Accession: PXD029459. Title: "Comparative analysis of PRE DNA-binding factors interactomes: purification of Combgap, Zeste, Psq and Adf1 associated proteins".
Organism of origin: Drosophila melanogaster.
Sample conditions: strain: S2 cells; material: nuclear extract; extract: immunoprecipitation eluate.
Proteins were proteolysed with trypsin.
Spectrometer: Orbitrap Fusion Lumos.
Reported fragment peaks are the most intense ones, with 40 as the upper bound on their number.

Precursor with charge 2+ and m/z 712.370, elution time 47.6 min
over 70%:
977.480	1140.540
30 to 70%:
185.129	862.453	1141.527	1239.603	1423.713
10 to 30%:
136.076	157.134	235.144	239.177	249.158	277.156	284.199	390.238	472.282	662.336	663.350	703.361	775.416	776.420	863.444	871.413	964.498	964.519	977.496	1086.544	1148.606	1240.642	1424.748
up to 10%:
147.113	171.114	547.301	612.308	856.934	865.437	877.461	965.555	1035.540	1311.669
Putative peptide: LAVYDSLDSDVVK, 99%
PTMs: none; Theoretical neutral mass: 1422.7242 Da; Share of listed intensity explained: 54%; Cleavages seen: 8 of 12; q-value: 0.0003; From protein: ATP synthase subunit gamma, mitochondrial (ATPsyngamma, O01666); Location: 214-226; Species: Drosophila melanogaster; Neutral mass: 1422.725 Da
Peak assignments: y(9)+ (977.480) | y(10)+ (1140.540) | b(2)+ (185.129) | y(8)+ (862.453) | y(11)+ (1239.603) | a(2)+ (157.134) | b(3)+ (284.199) | Y immonium (136.076) | y(6)+ (662.336) | precursor-H2O++ (703.361) | y(7)+ (775.416) | y(5)+ (547.301) | y(1)+ (147.113) | internal-AV (171.114)